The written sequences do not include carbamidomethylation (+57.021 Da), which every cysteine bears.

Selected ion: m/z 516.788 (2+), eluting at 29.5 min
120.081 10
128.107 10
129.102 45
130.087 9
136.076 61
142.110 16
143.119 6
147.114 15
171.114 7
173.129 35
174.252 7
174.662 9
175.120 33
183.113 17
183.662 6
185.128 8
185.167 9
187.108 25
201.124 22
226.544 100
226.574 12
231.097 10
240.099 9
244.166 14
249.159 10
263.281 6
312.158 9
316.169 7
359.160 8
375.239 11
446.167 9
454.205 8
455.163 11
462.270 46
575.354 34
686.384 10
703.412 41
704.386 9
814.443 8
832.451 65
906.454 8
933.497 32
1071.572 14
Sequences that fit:
* VTEQLSSLR, 99%
PTMs: none
Chemical formula: C43H77N13O16
Cleavages seen: 7 of 8
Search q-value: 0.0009
Precursor neutral mass: 1031.561 Da
Order not shown by the fragments: S7-L8
Annotated peaks: 832.451 is y7; 462.270 is y4; 703.412 is y6; 173.129 is a2; 575.354 is y5; 175.120 is y1; 933.497 is y8; 201.124 is b2; 183.113 is b2-H2O; 375.239 is y3; 231.097 is int(TE); 686.384 is y6-NH3; 312.158 is b3-H2O; 359.160 is int(TEQ); 814.443 is y7-H2O

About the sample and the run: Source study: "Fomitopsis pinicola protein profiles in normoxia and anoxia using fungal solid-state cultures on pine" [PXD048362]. The biological source of the sample is Fomitopsis pinicola. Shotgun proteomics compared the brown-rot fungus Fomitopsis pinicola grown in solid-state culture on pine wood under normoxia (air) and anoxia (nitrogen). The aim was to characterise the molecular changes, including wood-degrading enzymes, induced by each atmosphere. Digestion enzyme: trypsin. Instrument used: Orbitrap Exploris 480.